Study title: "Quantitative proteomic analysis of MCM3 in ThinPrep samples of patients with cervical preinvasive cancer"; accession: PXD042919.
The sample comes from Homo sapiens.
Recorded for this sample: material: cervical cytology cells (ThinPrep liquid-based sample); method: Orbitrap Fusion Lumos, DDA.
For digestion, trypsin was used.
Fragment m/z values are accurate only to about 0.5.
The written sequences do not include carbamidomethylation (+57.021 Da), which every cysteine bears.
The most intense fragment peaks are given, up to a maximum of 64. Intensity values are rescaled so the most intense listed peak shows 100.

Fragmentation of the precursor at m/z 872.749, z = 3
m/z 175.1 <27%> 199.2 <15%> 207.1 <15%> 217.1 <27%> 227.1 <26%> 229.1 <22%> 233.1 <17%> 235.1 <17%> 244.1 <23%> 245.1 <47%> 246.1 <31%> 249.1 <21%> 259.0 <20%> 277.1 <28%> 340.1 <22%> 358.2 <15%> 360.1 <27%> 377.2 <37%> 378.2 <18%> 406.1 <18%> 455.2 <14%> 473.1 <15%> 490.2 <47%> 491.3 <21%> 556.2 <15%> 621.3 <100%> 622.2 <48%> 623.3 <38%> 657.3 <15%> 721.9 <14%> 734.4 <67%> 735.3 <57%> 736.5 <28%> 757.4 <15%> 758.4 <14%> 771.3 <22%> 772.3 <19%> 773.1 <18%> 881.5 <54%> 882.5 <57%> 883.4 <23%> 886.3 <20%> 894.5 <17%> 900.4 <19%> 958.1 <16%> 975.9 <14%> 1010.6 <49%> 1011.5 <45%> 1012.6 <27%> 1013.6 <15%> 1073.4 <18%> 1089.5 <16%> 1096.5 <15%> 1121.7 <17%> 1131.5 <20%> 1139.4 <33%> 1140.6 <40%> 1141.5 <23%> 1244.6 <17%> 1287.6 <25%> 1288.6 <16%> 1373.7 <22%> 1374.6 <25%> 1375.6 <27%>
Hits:
#1 EDLDTNADKQLSFEEFIMLMAR (confidence 0.99)
Modified residues: none
Chemical formula: C113H178N28O39S2
Calculated monoisotopic mass: 2615.2247 Da
Backbone bonds with an ion: 13 of 21
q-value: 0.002
Source protein: Protein S100-A9 (S100A9, P06702)
Protein positions: 64-85
Precursor neutral mass: 2615.225 Da
Residues the ladder does not order: E1-D2, T5-L11, S12-F13
Matched peaks:
175.1  y1
217.1  a2
227.1  b2-H2O
229.1  y2-NH3
245.1  b2
246.1  y2
340.1  b3-H2O
358.2  b3
360.1  y3-NH3
377.2  y3
455.2  b4-H2O
473.1  b4
490.2  y4
491.3  y4 13C
556.2  b5-H2O
621.3  y5
622.2  y5 13C
657.3  b12-NH3^2+ or b12-H2O^2+
734.4  y6
881.5  y7
1010.6  y8
1139.4  y9
1373.7  y11